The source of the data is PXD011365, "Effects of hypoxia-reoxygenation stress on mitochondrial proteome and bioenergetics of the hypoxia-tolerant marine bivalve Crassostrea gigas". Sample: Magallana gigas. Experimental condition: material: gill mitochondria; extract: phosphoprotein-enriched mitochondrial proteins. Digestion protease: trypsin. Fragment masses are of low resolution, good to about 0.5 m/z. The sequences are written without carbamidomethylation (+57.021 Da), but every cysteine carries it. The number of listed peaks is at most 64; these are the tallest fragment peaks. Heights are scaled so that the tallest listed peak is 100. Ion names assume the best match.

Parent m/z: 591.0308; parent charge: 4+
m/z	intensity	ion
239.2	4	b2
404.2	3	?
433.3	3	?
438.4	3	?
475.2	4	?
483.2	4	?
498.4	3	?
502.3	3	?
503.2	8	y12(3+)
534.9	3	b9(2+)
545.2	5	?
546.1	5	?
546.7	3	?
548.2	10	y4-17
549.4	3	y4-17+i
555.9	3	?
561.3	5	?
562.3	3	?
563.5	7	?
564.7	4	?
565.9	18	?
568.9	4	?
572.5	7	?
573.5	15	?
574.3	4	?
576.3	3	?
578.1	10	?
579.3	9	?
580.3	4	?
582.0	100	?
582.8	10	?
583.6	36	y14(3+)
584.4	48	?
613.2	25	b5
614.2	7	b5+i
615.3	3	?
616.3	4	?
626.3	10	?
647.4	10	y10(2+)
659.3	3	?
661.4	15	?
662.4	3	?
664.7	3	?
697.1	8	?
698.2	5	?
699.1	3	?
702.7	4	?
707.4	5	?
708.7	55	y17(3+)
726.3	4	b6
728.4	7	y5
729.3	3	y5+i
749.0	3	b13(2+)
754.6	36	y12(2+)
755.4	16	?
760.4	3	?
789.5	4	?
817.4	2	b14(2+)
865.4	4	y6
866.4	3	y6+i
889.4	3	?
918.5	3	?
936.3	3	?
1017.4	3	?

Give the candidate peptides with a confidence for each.
  THMQDLKDVTNNVHYENFR (prob. 99%)

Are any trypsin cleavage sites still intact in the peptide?
1: after K7.

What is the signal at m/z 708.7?
Identity of m/z 708.7: y17(3+) - the last 17 residues (MQDLKDVTNNVHYENFR), charge 3+.